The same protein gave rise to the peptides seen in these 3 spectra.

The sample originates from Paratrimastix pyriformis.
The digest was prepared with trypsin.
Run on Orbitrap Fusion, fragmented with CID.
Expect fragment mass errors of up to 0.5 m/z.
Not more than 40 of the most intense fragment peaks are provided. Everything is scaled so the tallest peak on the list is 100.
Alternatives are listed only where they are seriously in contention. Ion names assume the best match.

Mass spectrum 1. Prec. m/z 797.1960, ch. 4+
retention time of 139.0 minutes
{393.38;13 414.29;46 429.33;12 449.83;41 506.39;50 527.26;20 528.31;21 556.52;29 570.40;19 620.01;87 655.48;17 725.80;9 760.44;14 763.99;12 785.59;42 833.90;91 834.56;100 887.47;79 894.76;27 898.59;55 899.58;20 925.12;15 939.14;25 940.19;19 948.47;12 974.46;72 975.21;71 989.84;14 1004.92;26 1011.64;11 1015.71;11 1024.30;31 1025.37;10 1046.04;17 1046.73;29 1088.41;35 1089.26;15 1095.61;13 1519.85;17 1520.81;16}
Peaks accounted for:
y(4) 414.29
y(5) +L 527.26
y(8) +M(ox)NC(cam) 948.47
y(9) +F 1095.61
y(13) 1519.85
y(13)(2+) 760.44
y(14)(2+) +K(tmt) 939.14
y(15)(2+) +A 974.46
y(16)(2+) +V 1024.30
y(17)(2+) +Q 1088.41
y(17)(3+) 725.80
b(5) 785.59
b(5)(2+) 393.38
b(6) +L 898.59
b(6)(2+) 449.83
b(7) +L 1011.64
b(7)(2+) 506.39
b(8)(2+) +Q 570.40
b(9)(2+) +V 620.01
b(10)(2+) +A 655.48
b(14)(2+) 989.84
b(15)(2+) +I 1046.04
b(6) 13C 899.58
y(13) 13C 1520.81
Top candidate: (tmt)-QINEALLQVAK(tmt)PDVIFM(ox)NC(cam)LPAAR
Estimated confidence: 99%
Lower-ranked matches: -

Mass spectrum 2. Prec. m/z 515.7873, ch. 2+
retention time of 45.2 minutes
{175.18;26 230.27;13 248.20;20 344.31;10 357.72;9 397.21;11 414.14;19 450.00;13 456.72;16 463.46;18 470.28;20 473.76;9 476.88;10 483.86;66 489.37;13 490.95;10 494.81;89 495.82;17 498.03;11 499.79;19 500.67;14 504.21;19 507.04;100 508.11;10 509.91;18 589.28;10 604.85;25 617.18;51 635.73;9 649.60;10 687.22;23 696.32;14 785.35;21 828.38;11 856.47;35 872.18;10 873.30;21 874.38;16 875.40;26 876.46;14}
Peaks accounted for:
y(1) +R 175.18
y(4) +PAA 414.14
y(6) +C(cam)L 687.22
b(2) +(tmt)-NC(cam) 504.21
b(3) +L 617.18
b(5) +PA 785.35
b(6) +A 856.47
y(4)-17 397.21
b(4)-18 696.32
a(3) 589.28
b(1) or y(6)(2+) 344.31
precursor-18(2+) 507.04
Top candidate: (tmt)-NC(cam)LPAAR
Estimated confidence: 95%
Lower-ranked matches: -

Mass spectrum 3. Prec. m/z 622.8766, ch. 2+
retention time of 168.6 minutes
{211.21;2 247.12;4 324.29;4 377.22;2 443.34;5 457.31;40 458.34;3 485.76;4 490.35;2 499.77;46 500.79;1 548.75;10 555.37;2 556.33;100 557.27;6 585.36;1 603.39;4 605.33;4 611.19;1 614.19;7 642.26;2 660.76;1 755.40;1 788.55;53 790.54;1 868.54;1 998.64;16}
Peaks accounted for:
y(2) +LD 247.12
y(4) +PL 457.31
b(1) +(tmt)-F 377.22
b(2) +L 490.35
b(3) +L 603.39
b(5) +GQ 788.55
b(7) +PL 998.64
y(4) 13C 458.34
Top candidate: (tmt)-FLLGQPLLD
Estimated confidence: 99%
Lower-ranked matches: -

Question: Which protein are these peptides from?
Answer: ornithine carbamoyltransferase (PAPYR_1385, A0ABQ8UXT3).

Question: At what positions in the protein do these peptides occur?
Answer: QINEALLQVAKPDVIFMNCLPAAR (249-272), NCLPAAR (266-272), FLLGQPLLD (305-313).

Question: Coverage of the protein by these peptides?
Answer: They cover 11% of the protein, 33 of its 313 residues.